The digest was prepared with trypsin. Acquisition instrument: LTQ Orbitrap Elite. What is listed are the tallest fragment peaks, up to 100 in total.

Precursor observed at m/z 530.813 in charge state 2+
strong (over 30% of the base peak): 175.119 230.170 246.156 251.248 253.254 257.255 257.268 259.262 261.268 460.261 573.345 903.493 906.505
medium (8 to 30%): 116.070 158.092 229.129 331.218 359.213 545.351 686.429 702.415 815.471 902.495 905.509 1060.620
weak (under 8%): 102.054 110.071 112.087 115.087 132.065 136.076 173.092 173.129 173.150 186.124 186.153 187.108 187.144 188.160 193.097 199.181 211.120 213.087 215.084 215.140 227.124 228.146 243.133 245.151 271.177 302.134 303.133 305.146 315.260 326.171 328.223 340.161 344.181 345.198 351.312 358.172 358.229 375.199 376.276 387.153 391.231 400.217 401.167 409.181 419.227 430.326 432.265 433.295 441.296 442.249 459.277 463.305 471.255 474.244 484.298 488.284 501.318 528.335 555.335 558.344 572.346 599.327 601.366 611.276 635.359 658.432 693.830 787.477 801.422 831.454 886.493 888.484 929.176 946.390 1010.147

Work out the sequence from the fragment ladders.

The precursor sits at m/z 530.813 with charge 2+, so the neutral mass is 1059.611 Da.

y ladder as read from the C-terminus, with water plus a proton (19.018) as the base:
y1 175.119: +156.101 = R
y2 246.156: +71.037 = A
y3 375.199: +129.043 = E
y4 488.284: +113.085 = L/I
y5 601.366: +113.082 = L/I
y6 702.415: +101.049 = T
Between the last y ion and the whole peptide (MH+): 358.20 = E with the terminal +229.16

The b series goes from the N-terminus, and its starting value is a proton (1.007):
b1 359.213: +358.206 = E with the terminal +229.16
b2 460.261: +101.048 = T
b3 573.345: +113.084 = L/I
b4 686.429: +113.084 = L/I
b5 815.471: +129.042 = E
From the last b ion up to MH+ less water: 227.14 = tentatively A + R, or L/I + N, or Q + V, order unknown

Matched to [TMT6plex]-ETLIEAR, 1059.613 Da calc. The mass differences alone cannot distinguish L from I.

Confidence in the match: near certain
Fragment assignments: 102.054 (immonium E) | 112.087 (immonium R-17) | 158.092 (y1-17) | 175.119 (y1) | 228.146 (y2-18) | 229.129 (y2-17) | 230.170 (whole tag) | 246.156 (y2) | 328.223 (internal-TLI) | 331.218 (a1) | 358.172 (y3-17) | 359.213 (b1) | 375.199 (y3) | 432.265 (a2) | 442.249 (b2-18) | 460.261 (b2) | 471.255 (y4-17) | 488.284 (y4) | 545.351 (a3) | 555.335 (b3-18) | 573.345 (b3) | 601.366 (y5) | 658.432 (a4) | 686.429 (b4) | 702.415 (y6) | 787.477 (a5) | 815.471 (b5) | 1060.620 (precursor)